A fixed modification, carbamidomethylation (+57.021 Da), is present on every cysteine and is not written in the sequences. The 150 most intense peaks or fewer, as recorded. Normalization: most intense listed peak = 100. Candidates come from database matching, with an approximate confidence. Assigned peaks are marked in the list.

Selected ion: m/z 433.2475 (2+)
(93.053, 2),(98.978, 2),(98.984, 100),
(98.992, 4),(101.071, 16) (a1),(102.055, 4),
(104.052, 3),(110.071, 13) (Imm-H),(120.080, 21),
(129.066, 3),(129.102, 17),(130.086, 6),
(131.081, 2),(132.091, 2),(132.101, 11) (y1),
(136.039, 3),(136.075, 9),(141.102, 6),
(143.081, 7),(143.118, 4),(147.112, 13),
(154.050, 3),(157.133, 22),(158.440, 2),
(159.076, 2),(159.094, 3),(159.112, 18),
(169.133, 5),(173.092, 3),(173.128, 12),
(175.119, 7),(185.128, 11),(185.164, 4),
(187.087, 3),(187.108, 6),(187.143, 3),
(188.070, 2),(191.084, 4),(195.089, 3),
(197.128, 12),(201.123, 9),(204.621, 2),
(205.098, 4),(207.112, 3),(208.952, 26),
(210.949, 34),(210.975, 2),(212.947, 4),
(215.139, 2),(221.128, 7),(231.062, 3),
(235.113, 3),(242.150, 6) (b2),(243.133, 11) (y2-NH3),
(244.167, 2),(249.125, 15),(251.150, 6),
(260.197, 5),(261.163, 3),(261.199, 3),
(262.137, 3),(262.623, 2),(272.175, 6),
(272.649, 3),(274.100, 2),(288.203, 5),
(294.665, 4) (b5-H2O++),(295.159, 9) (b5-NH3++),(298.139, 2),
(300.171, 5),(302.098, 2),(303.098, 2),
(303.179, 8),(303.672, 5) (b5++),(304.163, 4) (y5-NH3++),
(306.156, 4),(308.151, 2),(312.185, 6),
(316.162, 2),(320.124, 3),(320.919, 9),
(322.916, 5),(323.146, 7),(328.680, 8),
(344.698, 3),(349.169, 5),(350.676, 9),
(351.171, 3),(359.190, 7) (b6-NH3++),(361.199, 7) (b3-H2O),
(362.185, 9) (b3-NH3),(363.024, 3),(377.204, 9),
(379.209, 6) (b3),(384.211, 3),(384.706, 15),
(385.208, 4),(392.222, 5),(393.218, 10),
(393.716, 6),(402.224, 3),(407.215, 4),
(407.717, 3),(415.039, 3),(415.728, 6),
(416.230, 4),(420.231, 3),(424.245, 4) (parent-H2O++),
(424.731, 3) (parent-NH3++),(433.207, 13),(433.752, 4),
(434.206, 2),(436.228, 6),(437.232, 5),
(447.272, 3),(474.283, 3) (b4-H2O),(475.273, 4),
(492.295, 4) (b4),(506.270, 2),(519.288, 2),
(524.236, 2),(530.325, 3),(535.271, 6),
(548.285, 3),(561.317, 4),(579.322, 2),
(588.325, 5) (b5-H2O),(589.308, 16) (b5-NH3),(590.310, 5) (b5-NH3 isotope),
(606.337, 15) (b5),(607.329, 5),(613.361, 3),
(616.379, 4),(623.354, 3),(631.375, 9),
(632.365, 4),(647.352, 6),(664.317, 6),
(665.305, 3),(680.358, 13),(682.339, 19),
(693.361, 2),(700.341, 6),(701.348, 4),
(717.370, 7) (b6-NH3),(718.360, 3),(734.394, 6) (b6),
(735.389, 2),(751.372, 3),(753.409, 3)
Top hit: QLHLNQL (95%)
Elemental formula: C38H64N12O11; Calculated mass: 864.4818 Da; Matched intensity: 18%; Bonds covered: 5 of 6; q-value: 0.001; Protein: DNA replication licensing factor MCM2 (Mcm2, G3H7V9); Protein positions: 300-306; Organism: Cricetulus griseus; Neutral mass: 864.480 Da; Termini: one end was not made by the enzyme; Residues whose order the peaks leave open: Q1-L2

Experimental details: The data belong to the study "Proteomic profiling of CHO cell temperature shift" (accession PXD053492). Sample species: Cricetulus griseus. Sample conditions: strain: CHO-K1 (monoclonal antibody producing); material: cells; medium: SFM-II; treatment: temperature shift to 31 °C. The digestion used trypsin. For these measurements the instrument was Orbitrap Eclipse and fragmentation was done by HCD.